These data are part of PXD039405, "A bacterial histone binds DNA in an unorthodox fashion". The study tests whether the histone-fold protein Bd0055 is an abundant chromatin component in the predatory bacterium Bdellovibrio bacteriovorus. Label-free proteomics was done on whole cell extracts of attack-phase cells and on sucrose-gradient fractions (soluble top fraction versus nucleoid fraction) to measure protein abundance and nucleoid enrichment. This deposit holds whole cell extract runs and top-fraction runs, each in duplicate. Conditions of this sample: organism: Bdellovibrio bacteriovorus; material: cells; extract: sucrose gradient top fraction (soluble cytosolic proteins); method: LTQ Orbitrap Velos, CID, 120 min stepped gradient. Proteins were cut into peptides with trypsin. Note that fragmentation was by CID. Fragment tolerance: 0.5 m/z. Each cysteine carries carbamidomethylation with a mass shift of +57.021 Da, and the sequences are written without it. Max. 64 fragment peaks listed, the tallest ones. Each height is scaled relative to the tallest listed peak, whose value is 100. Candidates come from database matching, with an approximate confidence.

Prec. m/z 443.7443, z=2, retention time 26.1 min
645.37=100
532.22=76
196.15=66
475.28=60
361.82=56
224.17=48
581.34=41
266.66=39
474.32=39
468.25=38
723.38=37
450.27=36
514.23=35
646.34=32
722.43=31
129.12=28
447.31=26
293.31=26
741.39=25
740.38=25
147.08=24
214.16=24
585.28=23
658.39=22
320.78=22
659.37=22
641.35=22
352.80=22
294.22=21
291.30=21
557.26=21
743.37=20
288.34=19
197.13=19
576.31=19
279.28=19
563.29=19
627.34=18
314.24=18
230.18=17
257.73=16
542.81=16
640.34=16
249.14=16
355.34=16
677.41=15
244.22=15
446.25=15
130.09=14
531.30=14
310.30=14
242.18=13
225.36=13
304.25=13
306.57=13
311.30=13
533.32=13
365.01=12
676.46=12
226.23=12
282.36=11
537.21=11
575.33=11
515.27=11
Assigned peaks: 147.08 -> y1; 532.22 -> y4; 266.66 -> y4^2+; 645.37 -> y5; 242.18 -> b2; 355.34 -> b3; 740.38 -> b6; 129.12 -> y1-18; 224.17 -> b2-18; 474.32 -> b4-18; 575.33 -> b5-18; 576.31 -> b5-17; 722.43 -> b6-18; 214.16 -> a2; 533.32 -> y4 isotope; 646.34 -> y5 isotope
Sequence: QILHTM[+15.9949]K
Certainty: 90%
Mods: oxidation on M6
Share of listed intensity explained: 34%
From protein: Oxidoreductase (B9G79_18065, A0A1Z3NCZ8)
Residues: 250-256
Stretches of unproven order: Q1-I2, H4-M6